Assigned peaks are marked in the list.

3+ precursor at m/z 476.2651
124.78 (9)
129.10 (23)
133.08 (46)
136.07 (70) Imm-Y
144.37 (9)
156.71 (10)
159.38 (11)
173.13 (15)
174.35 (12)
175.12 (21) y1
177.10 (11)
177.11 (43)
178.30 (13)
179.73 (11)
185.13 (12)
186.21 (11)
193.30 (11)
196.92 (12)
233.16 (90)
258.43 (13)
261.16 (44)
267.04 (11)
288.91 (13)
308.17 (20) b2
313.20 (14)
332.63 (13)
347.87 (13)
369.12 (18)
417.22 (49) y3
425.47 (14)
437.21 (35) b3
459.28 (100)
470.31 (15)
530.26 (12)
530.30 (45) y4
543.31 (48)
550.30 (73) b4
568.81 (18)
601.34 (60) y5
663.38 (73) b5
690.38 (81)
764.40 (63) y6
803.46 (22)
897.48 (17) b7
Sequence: H[Carbamidomethyl]LEIIYAINQR
Confidence: about even
Other contenders: [Carbamidomethyl]-HLEIIYAINQR [less likely]

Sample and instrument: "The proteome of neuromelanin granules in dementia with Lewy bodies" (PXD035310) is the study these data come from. Sample: Homo sapiens. Peptides were produced with trypsin as the protease. Data were collected with HCD fragmentation on Orbitrap Fusion Lumos.